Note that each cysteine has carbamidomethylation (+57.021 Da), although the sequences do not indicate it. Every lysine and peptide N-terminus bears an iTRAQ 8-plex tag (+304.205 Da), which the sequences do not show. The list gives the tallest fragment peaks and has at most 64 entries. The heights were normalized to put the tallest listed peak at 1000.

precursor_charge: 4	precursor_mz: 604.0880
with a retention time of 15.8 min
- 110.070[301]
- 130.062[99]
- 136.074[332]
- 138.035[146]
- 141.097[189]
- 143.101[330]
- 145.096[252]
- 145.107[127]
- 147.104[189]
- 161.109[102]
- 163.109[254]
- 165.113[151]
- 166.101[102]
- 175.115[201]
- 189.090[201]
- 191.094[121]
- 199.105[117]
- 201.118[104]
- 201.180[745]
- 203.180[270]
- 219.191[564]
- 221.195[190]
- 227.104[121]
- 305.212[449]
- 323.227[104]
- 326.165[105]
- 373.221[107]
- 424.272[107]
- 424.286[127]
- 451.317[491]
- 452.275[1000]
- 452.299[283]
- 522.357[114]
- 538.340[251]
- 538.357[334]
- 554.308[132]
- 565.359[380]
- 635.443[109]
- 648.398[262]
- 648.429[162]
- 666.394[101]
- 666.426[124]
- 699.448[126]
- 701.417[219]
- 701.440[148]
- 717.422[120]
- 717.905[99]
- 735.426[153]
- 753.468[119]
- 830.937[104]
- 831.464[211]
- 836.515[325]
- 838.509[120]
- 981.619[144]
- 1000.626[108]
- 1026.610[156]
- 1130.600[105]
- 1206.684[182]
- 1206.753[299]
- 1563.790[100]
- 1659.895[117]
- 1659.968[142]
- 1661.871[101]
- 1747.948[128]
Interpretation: FLTSPEGKDEYSK, secure, 99%
PTMs: only the fixed ones; Molecular formula: C88[13C]21H173N24[15N]3O33; Theoretical neutral mass: 2412.3305 Da; Error: -3.1 ppm; Intensity explained: 32%; Backbone bonds with an ion: 8 of 12; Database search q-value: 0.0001; Precursor neutral mass: 2412.323 Da; Order not fixed by the main ion series: P5-E6, G7-E10
Assignments: 136.074 Y immonium, 305.212 cleaved tag, 424.286 a(1), 451.317 y(1), 452.275 b(1), 538.357 y(2), 554.308 y(9) 3+, 565.359 b(2), 648.398 b(3)-H2O, 701.417 y(3), 717.905 y(7) 2+, 735.426 b(4)-H2O, 830.937 y(9) 2+, 1747.948 y(10)

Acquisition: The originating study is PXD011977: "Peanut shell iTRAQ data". The sample was prepared from Arachis hypogaea. Conditions of this sample: run type: fraction series; material: shell; extract: high-pH reversed-phase peptide fraction; itraq channels: mixed treatment conditions. Enzymatic digestion was performed using trypsin. Note that the instrument was TripleTOF 5600.